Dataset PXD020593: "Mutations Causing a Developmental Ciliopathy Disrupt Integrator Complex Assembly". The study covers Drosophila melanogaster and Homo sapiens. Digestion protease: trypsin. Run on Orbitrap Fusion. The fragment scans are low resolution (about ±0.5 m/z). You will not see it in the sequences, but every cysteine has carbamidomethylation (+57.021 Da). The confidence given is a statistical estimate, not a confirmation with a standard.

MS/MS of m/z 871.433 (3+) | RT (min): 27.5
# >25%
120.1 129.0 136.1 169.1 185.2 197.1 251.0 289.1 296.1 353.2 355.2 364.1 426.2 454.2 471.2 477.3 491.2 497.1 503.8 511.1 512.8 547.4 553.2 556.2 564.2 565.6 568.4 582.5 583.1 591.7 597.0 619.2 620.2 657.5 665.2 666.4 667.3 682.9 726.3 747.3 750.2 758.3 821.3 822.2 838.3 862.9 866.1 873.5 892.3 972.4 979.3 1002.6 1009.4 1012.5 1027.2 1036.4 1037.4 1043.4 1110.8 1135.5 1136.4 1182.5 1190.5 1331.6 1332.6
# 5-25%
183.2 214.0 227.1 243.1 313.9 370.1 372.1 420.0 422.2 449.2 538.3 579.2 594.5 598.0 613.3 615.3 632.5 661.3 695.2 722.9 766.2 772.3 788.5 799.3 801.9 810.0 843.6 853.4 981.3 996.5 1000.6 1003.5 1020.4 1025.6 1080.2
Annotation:
289.1 y2
420.0 y3
491.2 y4
619.2 y5
750.2 y6
821.3 y7
892.3 y8
979.3 y9
1036.4 y10
1135.5 y11
568.4 y11^2+
1331.6 y13
666.4 y13^2+
1043.4 y22^2+
370.1 b5
471.2 b6
615.3 b8
799.3 b10
556.2 b14^2+
1182.5 b15
591.7 b15^2+
838.3 b11-H2O
547.4 b14-H2O^2+
632.5 b16-H2O^2+
214.0 a3
996.5 a13
1136.4 y11 M+1
1332.6 y13 M+1
Best match: LAGGATGSPSGPASAVPVVGSAAMQAMNR [99%]
Modifications: none; Formula: C108H182N34O37S2; Calculated mass: 2611.2847 Da; Intensity explained: 33%; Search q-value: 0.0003; Precursor neutral mass: 2611.277 Da